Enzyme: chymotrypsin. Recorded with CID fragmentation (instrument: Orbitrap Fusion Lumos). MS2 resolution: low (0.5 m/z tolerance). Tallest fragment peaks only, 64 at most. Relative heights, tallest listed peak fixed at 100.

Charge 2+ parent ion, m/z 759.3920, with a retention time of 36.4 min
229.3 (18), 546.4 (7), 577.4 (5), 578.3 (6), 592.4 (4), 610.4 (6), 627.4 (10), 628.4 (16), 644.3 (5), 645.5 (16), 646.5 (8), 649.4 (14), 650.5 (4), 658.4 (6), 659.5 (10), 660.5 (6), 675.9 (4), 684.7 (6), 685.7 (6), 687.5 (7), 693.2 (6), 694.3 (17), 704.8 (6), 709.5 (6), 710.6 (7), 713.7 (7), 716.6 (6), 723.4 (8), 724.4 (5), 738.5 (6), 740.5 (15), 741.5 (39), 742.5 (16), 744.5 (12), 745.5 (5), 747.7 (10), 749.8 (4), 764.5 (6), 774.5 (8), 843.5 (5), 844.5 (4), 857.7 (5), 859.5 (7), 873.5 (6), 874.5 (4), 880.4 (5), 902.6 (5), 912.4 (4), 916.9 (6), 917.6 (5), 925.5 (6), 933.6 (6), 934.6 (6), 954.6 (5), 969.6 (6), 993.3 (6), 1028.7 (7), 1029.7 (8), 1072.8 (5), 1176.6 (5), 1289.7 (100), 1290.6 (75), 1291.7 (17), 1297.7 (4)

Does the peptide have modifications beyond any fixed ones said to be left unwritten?
No modification to report.

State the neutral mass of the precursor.
The calculation (m/z − 1.00728) × 2 returns 1516.769 Da.

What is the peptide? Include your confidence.
  NFVKGVVDSDDLPL (very strong, 99%)

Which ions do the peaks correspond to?
229.3: y2 +PL, 659.5: y6, 774.5: y7 +D, 873.5: y8 +V, 1029.7: y10 +GV, 546.4: b5, 645.5: b6 +V, 744.5: b7 +V, 859.5: b8 +D, 1176.6: b11 +SDD, 1289.7: b12 +L, 954.6: y9-H2O, 627.4: b6-H2O, 628.4: b6-NH3, 646.5: b6+i, 660.5: y6+i, 745.5: b7+i, 1290.6: b12+i